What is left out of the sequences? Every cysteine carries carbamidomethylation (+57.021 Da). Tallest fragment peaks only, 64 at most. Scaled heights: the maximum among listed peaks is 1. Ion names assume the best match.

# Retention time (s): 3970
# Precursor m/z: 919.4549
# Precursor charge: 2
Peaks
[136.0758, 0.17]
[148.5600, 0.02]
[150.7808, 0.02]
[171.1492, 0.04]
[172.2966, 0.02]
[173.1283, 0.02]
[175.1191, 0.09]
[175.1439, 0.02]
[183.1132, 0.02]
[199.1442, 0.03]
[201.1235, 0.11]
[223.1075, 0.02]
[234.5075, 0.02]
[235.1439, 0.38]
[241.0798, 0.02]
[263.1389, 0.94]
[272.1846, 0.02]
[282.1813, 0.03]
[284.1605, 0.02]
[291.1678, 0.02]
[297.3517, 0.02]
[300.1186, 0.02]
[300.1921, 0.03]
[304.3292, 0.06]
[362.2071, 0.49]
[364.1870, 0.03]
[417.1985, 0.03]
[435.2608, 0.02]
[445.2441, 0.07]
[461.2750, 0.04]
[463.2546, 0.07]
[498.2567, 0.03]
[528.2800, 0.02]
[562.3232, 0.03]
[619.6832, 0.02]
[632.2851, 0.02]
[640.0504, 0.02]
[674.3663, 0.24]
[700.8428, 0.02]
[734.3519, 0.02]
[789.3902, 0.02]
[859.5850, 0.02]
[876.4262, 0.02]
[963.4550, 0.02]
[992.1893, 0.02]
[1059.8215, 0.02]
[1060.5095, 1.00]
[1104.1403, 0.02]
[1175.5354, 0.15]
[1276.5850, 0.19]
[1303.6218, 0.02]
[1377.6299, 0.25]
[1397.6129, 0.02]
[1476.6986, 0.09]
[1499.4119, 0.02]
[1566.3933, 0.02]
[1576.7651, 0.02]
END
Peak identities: 175.1191 (y1 +R), 674.3663 (y6), 789.3902 (y7 +D), 876.4262 (y8 +S), 963.4550 (y9 +S), 1060.5095 (y10 +P), 1175.5354 (y11 +D), 1276.5850 (y12 +T), 1377.6299 (y13 +T), 1476.6986 (y14 +V), 263.1389 (b2 +VY), 362.2071 (b3 +V), 461.2750 (b4 +V), 562.3232 (b5 +T), 235.1439 (a2), 171.1492 (internal-VV-CO), 173.1283 (internal-VT-CO), 183.1132 (internal-VT-H2O), 199.1442 (internal-VV), 201.1235 (internal-VT), 282.1813 (internal-VVT-H2O), 300.1186 (internal-DPS), 300.1921 (internal-VVT), 417.1985 (internal-VTTD), 463.2546 (internal-YVVT), 136.0758 (Imm-Y)
Sequence: VYVVTTDPSSDSPMALR - 99%
Mods: none
Chemical formula: C79H128N20O28S
Intensity explained: 87%
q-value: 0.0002
Order not shown by the fragments: V1-Y2, S12-L16

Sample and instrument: Proteins were subjected to digestion with trypsin. Instrument for these spectra: Q Exactive.